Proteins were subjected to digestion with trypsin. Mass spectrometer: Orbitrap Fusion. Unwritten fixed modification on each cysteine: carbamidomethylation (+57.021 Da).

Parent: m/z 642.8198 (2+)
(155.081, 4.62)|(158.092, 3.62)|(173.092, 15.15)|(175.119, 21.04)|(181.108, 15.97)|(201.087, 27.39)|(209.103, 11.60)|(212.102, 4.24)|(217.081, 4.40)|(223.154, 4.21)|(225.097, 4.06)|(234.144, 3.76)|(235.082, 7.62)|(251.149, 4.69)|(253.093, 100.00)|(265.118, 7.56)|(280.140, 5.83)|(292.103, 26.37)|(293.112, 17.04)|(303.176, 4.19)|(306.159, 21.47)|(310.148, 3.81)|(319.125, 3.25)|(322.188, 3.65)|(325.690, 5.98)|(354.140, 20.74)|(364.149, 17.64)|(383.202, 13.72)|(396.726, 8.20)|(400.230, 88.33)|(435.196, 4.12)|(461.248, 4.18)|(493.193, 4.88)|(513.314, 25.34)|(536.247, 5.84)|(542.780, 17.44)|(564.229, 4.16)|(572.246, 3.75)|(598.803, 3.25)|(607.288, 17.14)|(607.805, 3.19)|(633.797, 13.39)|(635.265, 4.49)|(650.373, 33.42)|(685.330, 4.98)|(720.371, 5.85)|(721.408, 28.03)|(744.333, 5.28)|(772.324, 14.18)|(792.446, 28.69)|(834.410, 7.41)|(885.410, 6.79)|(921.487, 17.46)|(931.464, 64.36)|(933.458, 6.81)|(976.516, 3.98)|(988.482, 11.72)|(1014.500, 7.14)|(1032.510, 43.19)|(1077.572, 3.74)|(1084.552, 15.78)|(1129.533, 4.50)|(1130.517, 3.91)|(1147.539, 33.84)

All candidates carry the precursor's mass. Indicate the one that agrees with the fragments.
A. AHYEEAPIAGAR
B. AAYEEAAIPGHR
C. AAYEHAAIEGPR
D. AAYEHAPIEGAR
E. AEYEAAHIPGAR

Select E (AEYEAAHIPGAR).

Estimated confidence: almost certain
Labelled peaks: 175.119 [y1], 303.176 [y3], 400.230 [y4], 513.314 [y5], 650.373 [y6], 325.690 [y6^2+], 721.408 [y7], 792.446 [y8], 396.726 [y8^2+], 921.487 [y9], 461.248 [y9^2+], 1084.552 [y10], 542.780 [y10^2+], 201.087 [b2], 364.149 [b3], 493.193 [b4], 564.229 [b5], 635.265 [b6], 772.324 [b7], 885.410 [b8], 158.092 [y1-NH3], 383.202 [y4-NH3], 173.092 [a2], 744.333 [a7], 155.081 [int. PG], 181.108 [int. AH-CO], 209.103 [int. AH], 223.154 [int. HI-CO], 251.149 [int. HI], 265.118 [int. EY-CO], 280.140 [int. AAH], 293.112 [int. EY], 322.188 [int. AHI]
Probably co-isolated: HDTPNIATEMR, 2+, precursor 642.80. Ions: 253.093 [b2], 306.159 [y2], 354.140 [b3], 536.247 [y4], 607.288 [y5], 720.371 [y6], 834.410 [y7], 931.464 [y8], 1032.510 [y9], 1147.539 [y10]